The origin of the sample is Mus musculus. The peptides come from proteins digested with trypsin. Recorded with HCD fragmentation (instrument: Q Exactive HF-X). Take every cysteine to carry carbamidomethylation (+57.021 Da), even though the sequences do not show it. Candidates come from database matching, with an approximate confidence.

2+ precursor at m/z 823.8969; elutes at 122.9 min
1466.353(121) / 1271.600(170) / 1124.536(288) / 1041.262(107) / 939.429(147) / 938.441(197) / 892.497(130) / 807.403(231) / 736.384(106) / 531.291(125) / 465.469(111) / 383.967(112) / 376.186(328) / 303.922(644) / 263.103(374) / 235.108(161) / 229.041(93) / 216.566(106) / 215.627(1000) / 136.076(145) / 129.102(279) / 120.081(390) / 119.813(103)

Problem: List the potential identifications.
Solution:
- DFLFSVMFEQVER | confident

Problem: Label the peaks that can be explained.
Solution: 531.291: y4, 807.403: y6, 938.441: y7, 1124.536: y9, 1271.600: y10, 263.103: b2, 376.186: b3, 235.108: a2, 120.081: immonium F